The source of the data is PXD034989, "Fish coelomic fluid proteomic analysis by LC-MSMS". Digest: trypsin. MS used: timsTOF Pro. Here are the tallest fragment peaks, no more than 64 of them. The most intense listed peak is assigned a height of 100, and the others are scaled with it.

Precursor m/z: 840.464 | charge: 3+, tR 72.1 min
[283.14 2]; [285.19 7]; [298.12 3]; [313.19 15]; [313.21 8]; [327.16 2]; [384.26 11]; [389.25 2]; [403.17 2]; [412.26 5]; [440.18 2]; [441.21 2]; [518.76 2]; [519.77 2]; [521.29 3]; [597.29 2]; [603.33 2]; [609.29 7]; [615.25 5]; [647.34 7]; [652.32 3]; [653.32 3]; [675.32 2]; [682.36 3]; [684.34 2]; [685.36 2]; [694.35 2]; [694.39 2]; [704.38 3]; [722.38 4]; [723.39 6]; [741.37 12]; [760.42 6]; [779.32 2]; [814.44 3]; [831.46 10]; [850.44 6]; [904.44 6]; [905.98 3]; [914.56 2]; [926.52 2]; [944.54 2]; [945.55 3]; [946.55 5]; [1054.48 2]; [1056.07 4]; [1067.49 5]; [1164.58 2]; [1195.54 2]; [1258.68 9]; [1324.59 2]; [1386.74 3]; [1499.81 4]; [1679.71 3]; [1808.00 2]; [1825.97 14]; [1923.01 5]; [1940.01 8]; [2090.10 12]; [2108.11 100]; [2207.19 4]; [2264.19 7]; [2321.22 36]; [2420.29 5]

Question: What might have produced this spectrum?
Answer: VVGGVPANPTQIQWQIALEENKK [0.99]

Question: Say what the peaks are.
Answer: 389.25 -> y3, 647.34 -> y5, 760.42 -> y6, 831.46 -> y7, 944.54 -> y8, 1258.68 -> y10, 1386.74 -> y11, 1499.81 -> y12, 814.44 -> y13++, 1825.97 -> y15, 1940.01 -> y16, 2108.11 -> y18, 2207.19 -> y19, 2264.19 -> y20, 2321.22 -> y21, 2420.29 -> y22, 313.19 -> b4, 412.26 -> b5, 694.39 -> b8, 926.52 -> y8-H2O, 685.36 -> y11-NH3++, 1808.00 -> y15-H2O, 1923.01 -> y16-NH3, 2090.10 -> y18-H2O, 285.19 -> a4, 384.26 -> a5, 283.14 -> internal PAN, 327.16 -> internal PTQ, 441.21 -> internal NPTQ, 609.29 -> internal PANPTQ

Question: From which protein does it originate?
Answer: trypsin (cfi, A0A8D0DBK5, Sander lucioperca), residues 678 to 700.